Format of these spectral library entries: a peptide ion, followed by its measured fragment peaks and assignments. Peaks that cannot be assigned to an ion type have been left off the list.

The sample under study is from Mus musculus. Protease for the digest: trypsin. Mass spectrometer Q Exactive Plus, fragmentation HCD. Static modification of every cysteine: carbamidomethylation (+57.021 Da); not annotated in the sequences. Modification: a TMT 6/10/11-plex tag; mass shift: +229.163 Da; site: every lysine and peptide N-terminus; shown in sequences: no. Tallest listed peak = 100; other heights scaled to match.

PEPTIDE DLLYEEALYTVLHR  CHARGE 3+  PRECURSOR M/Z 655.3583
	102.055 36 (immonium E)
	110.071 23 (immonium H)
	136.075 100 (immonium Y)
	158.092 6 (y1-17)
	173.128 6 (internal TV-28)
	175.118 41 (y1)
	201.086 4 (internal EA)
	201.123 5 (internal TV)
	230.169 19 (whole tag)
	237.122 4 (internal YT-28)
	241.081 8 (internal EE-18)
	247.107 5 (internal YT-18)
	251.149 8 (internal LH)
	259.092 14 (internal EE)
	265.117 9 (internal YT)
	293.112 13 (internal YE)
	295.150 14 (y2-17)
	312.177 12 (y2)
	345.196 19 (b1)
	394.724 3 (y6^2+)
	408.234 6 (y3-17)
	422.154 5 (internal YEE)
	425.261 20 (y3)
	430.285 7 (a2)
	458.280 35 (b2)
	524.328 17 (y4)
	543.369 8 (a3)
	571.363 84 (b3)
	625.376 42 (y5)
	706.432 6 (a4)
	734.426 45 (b4)
	770.427 4 (y6-18)
	771.412 4 (y6-17)
	788.438 47 (y6)
	835.475 4 (a5)
	863.467 43 (b5)
	901.522 17 (y7)
	964.514 5 (a6)
	972.558 9 (y8)
	992.509 30 (b6)
	1063.547 22 (b7)
	1101.598 4 (y9)
	1176.631 4 (b8)
Estimated probability: 0.99

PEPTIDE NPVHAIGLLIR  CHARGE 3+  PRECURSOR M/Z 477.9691
	110.071 100 (immonium H)
	158.091 5 (y1-17)
	171.112 2 (internal IG)
	175.118 25 (y1)
	181.108 5 (internal HA-28)
	199.180 5 (internal LL-28)
	209.102 8 (internal HA)
	227.175 3 (internal LL)
	230.169 17 (whole tag)
	242.149 4 (internal AIG)
	271.175 7 (y2-17)
	284.196 13 (internal IGL)
	288.201 2 (y2)
	316.217 4 (a1)
	331.216 9 (y9^3+)
	339.199 38 (b4^2+)
	344.212 58 (b1)
	355.233 4 (internal AIGL)
	374.717 12 (b5^2+)
	384.260 4 (y3-17)
	397.278 2 (internal IGLL)
	401.285 2 (y3)
	441.264 20 (b2)
	446.789 3 (y8^2+)
	459.770 7 (b7^2+)
	512.338 19 (a3)
	514.368 3 (y4)
	540.332 62 (b3)
	571.390 21 (y5)
	684.474 17 (y6)
	755.510 25 (y7)
	892.567 6 (y8)
Estimated probability: 0.99